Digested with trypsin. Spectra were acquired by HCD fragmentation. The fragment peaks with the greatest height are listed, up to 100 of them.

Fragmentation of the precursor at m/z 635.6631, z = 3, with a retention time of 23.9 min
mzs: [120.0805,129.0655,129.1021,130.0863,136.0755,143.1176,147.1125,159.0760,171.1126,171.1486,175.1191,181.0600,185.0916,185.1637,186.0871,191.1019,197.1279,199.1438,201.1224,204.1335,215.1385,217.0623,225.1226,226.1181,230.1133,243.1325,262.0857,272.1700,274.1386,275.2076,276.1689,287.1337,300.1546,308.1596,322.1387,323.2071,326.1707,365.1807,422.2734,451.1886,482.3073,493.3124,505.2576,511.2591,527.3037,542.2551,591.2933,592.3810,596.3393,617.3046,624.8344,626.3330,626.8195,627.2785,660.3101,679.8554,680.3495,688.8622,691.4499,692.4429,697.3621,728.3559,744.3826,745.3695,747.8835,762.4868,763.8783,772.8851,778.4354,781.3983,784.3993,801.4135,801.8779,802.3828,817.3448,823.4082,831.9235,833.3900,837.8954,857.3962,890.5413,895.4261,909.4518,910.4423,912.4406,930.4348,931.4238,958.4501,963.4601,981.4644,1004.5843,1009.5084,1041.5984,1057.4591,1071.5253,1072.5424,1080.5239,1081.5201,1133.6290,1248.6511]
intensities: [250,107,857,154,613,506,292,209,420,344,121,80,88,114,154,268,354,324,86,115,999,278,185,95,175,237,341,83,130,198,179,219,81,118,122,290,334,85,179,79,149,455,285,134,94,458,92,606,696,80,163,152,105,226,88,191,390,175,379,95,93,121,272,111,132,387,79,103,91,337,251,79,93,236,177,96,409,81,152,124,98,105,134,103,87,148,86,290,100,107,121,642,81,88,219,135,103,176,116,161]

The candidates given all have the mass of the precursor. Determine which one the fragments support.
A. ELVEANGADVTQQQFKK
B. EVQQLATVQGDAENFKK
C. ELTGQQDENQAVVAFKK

It is C, ELTGQQDENQAVVAFKK. Matched b and y ions: 5 for A, 3 for B and 16 for C.

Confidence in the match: 99%
Identified fragments: {"120.0805": "Imm-F", "129.1021": "y1-H2O", "130.0863": "y1-NH3", "147.1125": "y1", "215.1385": "a2", "225.1226": "b2-H2O", "243.1325": "b2", "275.2076": "y2", "287.1337": "TGQ internal", "326.1707": "b3-H2O", "422.2734": "y3", "493.3124": "y4", "592.3810": "y5", "624.8344": "y11++", "679.8554": "y12-H2O++", "680.3495": "y12-NH3++", "688.8622": "y12++", "691.4499": "y6", "744.3826": "y13-NH3++", "762.4868": "y7", "772.8851": "y14-NH3++", "781.3983": "y14++", "823.4082": "y15-NH3++", "831.9235": "y15++", "890.5413": "y8", "1004.5843": "y9", "1133.6290": "y10", "1248.6511": "y11"}
Likely co-fragmented peptide: M[Oxidation]NPQSAFFQGK, 2+, precursor 635.80. Ions: y2 204.1335, b2 262.0857, y5 626.3330, y6 697.3621, y7 784.3993, y9 1009.5084